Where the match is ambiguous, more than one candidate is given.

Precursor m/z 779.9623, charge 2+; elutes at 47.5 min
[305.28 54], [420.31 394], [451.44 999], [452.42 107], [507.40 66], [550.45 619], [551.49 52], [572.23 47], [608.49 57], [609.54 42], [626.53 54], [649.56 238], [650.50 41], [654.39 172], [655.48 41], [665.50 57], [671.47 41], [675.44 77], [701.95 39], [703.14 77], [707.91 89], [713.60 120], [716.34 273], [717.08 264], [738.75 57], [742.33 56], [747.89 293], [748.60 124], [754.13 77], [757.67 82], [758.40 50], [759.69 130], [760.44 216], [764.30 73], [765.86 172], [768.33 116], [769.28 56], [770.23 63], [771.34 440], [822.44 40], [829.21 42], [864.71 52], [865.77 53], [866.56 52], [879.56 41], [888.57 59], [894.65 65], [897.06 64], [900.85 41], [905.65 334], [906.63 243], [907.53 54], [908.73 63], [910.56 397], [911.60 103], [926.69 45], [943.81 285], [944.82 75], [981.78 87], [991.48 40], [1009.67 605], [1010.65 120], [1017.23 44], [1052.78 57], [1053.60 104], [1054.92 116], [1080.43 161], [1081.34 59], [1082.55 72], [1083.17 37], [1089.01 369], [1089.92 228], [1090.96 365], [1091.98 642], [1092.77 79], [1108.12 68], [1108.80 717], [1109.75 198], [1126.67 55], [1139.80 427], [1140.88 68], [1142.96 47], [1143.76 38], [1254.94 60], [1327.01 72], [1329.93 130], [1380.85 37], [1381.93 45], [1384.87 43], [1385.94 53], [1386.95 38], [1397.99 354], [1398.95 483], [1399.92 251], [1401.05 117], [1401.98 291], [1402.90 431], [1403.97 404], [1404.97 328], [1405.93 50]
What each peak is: y1 +K[TMTpro] at 451.44; y2 +V at 550.45; y3 +V at 649.56; y5 +QQ at 905.65; y6 +F at 1052.78; y7 +S at 1139.80; b1 +[TMTpro]-D at 420.31; b2 +S at 507.40; b3 +F at 654.39; b5 +QQ at 910.56; b6 +V at 1009.67; b7 +V at 1108.80; y5-NH3 at 888.57; a3 at 626.53; p-H2O(2+) at 771.34; y1 isotope at 452.42; y2 isotope at 551.49; y3 isotope at 650.50; b3 isotope at 655.48; y5 isotope at 906.63; b5 isotope at 911.60; b6 isotope at 1010.65; b7 isotope at 1109.75; y7 isotope at 1140.88
Interpretation: [TMTpro]-DSFQQVVK[TMTpro] (secure)
PTMs: a TMTpro tag on the N-terminus and a TMTpro tag on K8; Formula: C58[13C]14H117N13[15N]4O20; Precursor error: +5.7 ppm; Share of listed intensity explained: 41%; Backbone bonds with an ion: 6 of 7; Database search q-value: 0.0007; From protein: Aryl hydrocarbon receptor nuclear translocator (ARNT, P27540); Location: 410-417

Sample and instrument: Taxonomy: Homo sapiens. The study maps protein targets of stereochemically defined, alkyne-tagged tryptoline acrylamide electrophiles (stereoprobes) in human cancer cells. It combines protein-directed and cysteine-directed activity-based protein profiling of compound-treated cells. Each run appears to combine several compound treatments in one multiplexed sample. enzyme=trypsin. Fragmentation method: CID. Fragment tolerance: 0.5 m/z.